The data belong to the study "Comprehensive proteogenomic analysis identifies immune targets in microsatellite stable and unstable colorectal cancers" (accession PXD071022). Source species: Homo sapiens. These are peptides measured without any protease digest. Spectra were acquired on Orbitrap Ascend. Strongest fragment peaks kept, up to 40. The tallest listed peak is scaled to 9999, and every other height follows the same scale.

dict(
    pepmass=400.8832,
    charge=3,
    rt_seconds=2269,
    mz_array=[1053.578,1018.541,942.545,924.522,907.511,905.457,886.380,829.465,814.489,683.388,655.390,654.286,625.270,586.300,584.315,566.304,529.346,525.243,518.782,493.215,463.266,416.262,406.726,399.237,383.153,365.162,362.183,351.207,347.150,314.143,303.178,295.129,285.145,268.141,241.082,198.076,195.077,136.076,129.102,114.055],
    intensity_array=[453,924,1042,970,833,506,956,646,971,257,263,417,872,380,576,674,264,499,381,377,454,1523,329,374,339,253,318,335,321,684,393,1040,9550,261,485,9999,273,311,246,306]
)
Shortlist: {"EEQRELQRL": "very high"}
Precursor mass error: +1.6 ppm
Protein's organism: Homo sapiens
Measured neutral mass: 1199.628 Da
Order not shown by the fragments: R4-E5, Q7-L9
Fragment assignments: 416.262 y3, 942.545 y7, 814.489 y6, 924.522 y7-H2O, 525.243 b4-H2O, 241.082 b2-H2O, 463.266 y7-NH3^2, 1053.578 y8-H2O, 654.286 b5-H2O, 399.237 y3-NH3, 529.346 y4